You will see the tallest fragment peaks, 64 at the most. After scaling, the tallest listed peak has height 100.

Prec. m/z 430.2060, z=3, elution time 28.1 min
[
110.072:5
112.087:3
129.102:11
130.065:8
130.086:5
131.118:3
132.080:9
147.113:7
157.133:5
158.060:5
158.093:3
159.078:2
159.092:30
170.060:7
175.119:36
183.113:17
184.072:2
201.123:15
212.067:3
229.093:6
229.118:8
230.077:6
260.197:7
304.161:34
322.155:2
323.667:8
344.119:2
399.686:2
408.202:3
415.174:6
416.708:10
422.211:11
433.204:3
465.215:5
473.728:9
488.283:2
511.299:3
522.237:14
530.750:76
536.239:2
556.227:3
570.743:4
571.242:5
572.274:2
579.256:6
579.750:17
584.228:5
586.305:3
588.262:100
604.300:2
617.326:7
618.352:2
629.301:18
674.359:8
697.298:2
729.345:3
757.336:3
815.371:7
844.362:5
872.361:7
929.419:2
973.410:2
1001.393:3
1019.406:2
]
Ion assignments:
mz,ion
112.087,imm R-NH3
158.093,y1-NH3
159.092,imm W
175.119,y1
201.123,a2
229.093,internal-NN
229.118,b2
230.077,internal-DN
304.161,y2
323.667,y5++
344.119,internal-DNN
415.174,internal-NNW
416.708,y6++
433.204,y3
465.215,y7-NH3++
473.728,y7++
522.237,y8-NH3++
530.750,y8++
572.274,y4-NH3
579.256,y9-H2O++
579.750,y9-NH3++
588.262,y9++
629.301,y5-NH3
929.419,y7-NH3
Sequence: LDNNWGREER
Est. probability: 99%
Runners-up: none
Molecular formula: C53H81N19O19; Monoisotopic mass: 1287.5956 Da; Intensity explained: 69%; Bond coverage: 8 of 9; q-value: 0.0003; Protein match: Galectin-3 (LGALS3, P17931); Protein's organism: Homo sapiens; Stretches of unproven order: G6-R7

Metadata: The material is from Homo sapiens. Conditions of this sample: run type: fraction series; material: kidney cortex biopsy, pooled; fraction: gel slice 18. Enzyme used for proteolysis: trypsin. The mass spectrometer used for acquisition was Q Exactive HF.